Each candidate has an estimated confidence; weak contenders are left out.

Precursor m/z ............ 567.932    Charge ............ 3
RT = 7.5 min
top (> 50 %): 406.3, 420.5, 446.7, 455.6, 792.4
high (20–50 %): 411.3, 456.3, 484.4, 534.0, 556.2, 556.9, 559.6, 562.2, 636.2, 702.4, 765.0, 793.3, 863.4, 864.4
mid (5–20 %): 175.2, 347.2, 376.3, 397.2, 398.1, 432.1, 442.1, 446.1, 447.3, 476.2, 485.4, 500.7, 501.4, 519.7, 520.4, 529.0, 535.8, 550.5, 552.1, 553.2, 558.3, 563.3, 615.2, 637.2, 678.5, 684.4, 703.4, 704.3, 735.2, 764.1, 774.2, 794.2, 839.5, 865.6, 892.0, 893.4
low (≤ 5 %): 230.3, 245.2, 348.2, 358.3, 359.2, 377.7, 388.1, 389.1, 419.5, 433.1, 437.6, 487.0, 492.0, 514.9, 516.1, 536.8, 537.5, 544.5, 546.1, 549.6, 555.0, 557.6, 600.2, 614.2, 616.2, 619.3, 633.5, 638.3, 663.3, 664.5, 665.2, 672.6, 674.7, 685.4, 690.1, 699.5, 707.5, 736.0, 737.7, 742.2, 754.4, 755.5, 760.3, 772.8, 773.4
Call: (tmt)-EQAGSHAGVC(cam)EGDR (confidence 99%)
PTMs: a TMT 6/10/11-plex tag on the N-terminus and carbamidomethylation on C10
Calculated mass: 1700.7739 Da
Matched intensity: 59%
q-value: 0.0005
Source protein: Isoform 2 of SH2B adapter protein 1 (Sh2b1, Q91ZM2-2)
Protein positions: 634-647
Measured neutral mass: 1700.774 Da
Stretches of unproven order: G12-D13
Fragment matches:
ion	m/z
y(1)	175.2
y(3)	347.2
b(1)	359.2
y(12)^3+	406.3
b(6)^2+	420.5
b(7)-18^2+	446.7
b(7)^2+	455.6
y(4)	476.2
b(8)^2+	484.4
y(9)^2+	500.7
b(9)^2+	534.0
b(3)	558.3
precursor-18^3+	562.2
b(4)	615.2
b(4) isotope	616.2
y(5)	636.2
y(5) isotope	637.2
b(11)^2+	678.5
b(5)-18	684.4
b(5)	702.4
b(5) isotope	703.4
y(6)	735.2
y(7)	792.4
y(7) isotope	793.3
b(6)	839.5
y(8)	863.4
y(8) isotope	864.4

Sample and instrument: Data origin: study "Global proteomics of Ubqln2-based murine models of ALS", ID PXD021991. The study covers Homo sapiens and Mus musculus. Sample conditions: material: hippocampus; tmt channels: Ubqln2 knockout and wild type littermates mixed; method: TMT10-plex SPS-MS3, Orbitrap Fusion; fraction: 4. Cleavage enzyme: trypsin. Peptide fragmentation: CID. Low-resolution MS/MS; allow 0.5 m/z on fragment masses.